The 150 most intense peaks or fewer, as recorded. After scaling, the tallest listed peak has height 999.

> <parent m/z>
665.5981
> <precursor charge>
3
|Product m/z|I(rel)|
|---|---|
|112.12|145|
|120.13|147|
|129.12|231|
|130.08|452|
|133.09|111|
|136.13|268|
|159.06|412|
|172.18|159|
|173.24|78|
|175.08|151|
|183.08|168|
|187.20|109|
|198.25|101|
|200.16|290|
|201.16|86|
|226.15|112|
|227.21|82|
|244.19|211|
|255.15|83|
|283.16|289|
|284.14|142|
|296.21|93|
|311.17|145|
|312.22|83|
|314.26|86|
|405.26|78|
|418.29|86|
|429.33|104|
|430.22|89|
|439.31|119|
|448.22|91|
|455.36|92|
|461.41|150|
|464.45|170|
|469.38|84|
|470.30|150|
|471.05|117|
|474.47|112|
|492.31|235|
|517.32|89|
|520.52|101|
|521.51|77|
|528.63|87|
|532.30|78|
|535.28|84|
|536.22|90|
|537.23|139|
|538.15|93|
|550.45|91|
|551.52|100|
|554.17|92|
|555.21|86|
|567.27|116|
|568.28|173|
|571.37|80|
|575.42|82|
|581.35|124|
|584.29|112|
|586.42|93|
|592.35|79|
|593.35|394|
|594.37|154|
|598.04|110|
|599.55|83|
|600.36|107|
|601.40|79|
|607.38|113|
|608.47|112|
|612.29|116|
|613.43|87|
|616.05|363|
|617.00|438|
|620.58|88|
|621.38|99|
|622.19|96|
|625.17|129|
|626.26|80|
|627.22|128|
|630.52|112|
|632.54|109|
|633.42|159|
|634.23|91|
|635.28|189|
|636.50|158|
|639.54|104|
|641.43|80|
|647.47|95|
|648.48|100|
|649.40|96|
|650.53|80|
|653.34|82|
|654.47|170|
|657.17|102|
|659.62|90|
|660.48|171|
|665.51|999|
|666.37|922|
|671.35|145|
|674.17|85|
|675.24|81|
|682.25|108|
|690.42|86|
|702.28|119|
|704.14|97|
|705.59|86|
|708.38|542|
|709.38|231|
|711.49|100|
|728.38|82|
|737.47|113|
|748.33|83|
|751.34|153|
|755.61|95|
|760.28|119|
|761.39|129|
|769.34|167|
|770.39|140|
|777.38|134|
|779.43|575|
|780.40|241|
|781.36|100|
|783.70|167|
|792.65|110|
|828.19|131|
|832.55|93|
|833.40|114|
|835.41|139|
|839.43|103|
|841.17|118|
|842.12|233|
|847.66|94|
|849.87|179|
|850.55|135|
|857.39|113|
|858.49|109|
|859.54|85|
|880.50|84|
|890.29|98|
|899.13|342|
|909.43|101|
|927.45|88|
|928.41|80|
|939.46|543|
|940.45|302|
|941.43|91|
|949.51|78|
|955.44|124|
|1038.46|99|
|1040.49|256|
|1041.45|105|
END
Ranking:
- KS(ph)PSSDSWTC(cam)ADTSTER (medium)
- KSPS(ph)SDSWTC(cam)ADTSTER (very low)
- KSPSS(ph)DSWTC(cam)ADTSTER (very low)
Positional isomers that this scan does not fully resolve.
From protein: ADP-ribosylation factor GTPase-activating protein 1 (ARFGAP1, Q8N6T3)
Protein's organism: Homo sapiens
Measured neutral mass: 1993.772 Da
Peaks accounted for under the best match: 779.43 -> y7 | 939.46 -> y8 | 708.38 -> y6 | 159.06 -> W immonium | 593.35 -> y5 | 940.45 -> y8 iso1 | 1040.49 -> y9 | 780.40 -> y7 iso1 | 492.31 -> y4 | 709.38 -> y6 iso1 | 769.34 -> b7 | 594.37 -> y5 iso1 | 751.34 -> b7-H2O | 175.08 -> y1 | 470.30 -> y8^2 | 671.35 -> b7-H3PO4 | 850.55 -> y15^2 | 761.39 -> y7-H2O | 955.44 -> b8 | 567.27 -> b5 | 857.39 -> b8-H3PO4 | 584.29 -> b6-H3PO4 | 682.25 -> b6 | 1041.45 -> y9 iso1 | 296.21 -> b2 | 405.26 -> y3

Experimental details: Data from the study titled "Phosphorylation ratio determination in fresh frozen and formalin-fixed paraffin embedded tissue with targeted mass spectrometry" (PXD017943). This one is from Homo sapiens. Recorded for this sample: material: fresh frozen brain tissue; clinical group: normal brain. Spectrometer: Orbitrap Fusion Lumos. Fragment m/z values are accurate only to about 0.5.